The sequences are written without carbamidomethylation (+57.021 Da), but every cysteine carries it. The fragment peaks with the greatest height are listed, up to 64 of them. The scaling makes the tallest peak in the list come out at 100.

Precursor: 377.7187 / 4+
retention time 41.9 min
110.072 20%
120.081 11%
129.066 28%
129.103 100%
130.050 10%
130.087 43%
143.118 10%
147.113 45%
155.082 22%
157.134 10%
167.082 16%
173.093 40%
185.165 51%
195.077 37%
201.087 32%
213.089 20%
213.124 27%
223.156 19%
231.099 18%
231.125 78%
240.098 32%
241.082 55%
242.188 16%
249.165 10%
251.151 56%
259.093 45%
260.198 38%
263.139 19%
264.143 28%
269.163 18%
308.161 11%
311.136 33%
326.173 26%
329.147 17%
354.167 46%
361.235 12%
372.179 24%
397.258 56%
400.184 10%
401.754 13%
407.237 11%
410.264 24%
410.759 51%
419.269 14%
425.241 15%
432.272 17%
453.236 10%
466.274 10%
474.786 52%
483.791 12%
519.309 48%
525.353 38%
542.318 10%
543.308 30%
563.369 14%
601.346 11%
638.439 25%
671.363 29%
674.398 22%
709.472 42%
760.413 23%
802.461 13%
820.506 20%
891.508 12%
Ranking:
1) EELVAEQALKHLK (possible, 50%)
2) EELVAEQAIKHLK (possible, 50%)
Neutral mass: 1506.846 Da
Assignments (best match): 110.07 = Imm-H; 129.10 = y1-H2O; 130.09 = y1-NH3; 147.11 = y1; 231.10 = a2; 241.08 = b2-H2O; 242.19 = y2-H2O; 259.09 = b2; 260.20 = y2; 311.14 = internal AEQ-H2O; 329.15 = internal AEQ; 354.17 = b3-H2O; 372.18 = b3; 397.26 = y3; 400.18 = internal AEQA; 410.76 = y7-NH3²⁺; 419.27 = y7²⁺; 453.24 = b4-H2O; 474.79 = y8-H2O²⁺; 483.79 = y8²⁺; 519.31 = y9²⁺; 525.35 = y4; 638.44 = y5; 709.47 = y6; 820.51 = y7-NH3

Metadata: Organism of origin: Homo sapiens. Digestion was done with trypsin. The spectra were recorded with HCD fragmentation.